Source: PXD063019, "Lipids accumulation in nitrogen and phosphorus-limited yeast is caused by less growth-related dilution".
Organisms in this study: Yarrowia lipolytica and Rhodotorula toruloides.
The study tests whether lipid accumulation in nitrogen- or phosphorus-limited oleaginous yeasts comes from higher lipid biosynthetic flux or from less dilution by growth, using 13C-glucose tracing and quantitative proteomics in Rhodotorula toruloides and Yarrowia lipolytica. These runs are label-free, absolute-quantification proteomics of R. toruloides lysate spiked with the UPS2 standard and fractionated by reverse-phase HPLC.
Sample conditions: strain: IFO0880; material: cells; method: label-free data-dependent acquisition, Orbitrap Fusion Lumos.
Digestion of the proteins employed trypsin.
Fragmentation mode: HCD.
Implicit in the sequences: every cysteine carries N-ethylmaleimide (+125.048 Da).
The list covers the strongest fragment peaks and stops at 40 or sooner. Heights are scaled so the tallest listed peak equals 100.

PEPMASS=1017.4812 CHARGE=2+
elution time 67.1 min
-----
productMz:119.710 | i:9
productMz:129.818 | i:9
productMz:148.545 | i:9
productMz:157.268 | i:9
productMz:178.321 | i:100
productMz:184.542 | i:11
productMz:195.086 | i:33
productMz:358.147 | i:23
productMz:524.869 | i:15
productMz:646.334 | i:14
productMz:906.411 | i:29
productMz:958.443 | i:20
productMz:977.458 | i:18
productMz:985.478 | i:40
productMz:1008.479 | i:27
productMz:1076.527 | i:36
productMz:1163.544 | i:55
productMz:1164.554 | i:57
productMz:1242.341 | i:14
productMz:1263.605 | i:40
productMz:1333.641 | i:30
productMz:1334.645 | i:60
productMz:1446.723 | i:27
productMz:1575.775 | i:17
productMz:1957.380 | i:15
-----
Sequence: GHYTEGAELVDQVM(+15.99)DVVR - highly likely
PTMs: oxidation on M14
Chemical formula: C86H136N24O31S
Monoisotopic mass: 2032.9524 Da
Mass error: -2.2 ppm
Bond coverage: 6 of 17
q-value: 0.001
Order taken from the database: G1-H2, G6-L9, D11-R18
Peak identities:
b(2): 195.09
b(3): 358.15
b(9): 958.44
y(8): 977.46
precursor-CH4SO^2: 985.48
precursor-H2O^2: 1008.48
y(9): 1076.53
y(13): 1446.72
y(14): 1575.78